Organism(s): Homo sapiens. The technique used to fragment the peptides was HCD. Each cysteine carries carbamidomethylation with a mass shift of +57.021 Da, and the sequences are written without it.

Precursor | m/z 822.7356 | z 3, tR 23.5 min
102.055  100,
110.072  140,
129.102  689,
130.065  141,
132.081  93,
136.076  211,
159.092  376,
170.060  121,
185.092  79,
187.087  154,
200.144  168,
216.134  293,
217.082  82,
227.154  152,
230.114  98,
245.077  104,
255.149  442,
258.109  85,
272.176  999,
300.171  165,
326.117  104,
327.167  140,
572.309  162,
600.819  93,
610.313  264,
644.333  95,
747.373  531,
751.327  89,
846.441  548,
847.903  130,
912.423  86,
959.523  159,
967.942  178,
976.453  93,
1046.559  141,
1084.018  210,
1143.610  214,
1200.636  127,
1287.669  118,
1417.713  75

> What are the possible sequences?
* WISKQEYDESGPSIVHRKCF (0.99)

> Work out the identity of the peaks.
272.176 a2, 846.441 y6, 747.373 y5, 159.092 Imm-W, 216.134 internal SK, 610.313 y4, 1143.610 y9, 136.076 Imm-Y, 1084.018 y18^2, 967.942 y16-NH3^2, 300.171 b2, 572.309 y9^2, 959.523 y7, 1046.559 y8, 110.072 Imm-H, 847.903 y14^2, 1200.636 y10, 1287.669 y11, 245.077 internal DE, 326.117 y2, 102.055 Imm-E, 230.114 internal QE-CO, 644.333 y11^2, 600.819 y10^2, 976.453 y16^2, 912.423 y15^2, 258.109 internal QE, 217.082 internal ES, 185.092 internal PS

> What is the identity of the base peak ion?
The ion a2 gives the peak at m/z 272.176; it corresponds to the first 2 residues (WI), charge 1+, minus CO.

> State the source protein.
Actin, cytoplasmic 2 (ACTG1, P63261), residues 356 to 375 (shared; other genes: 5).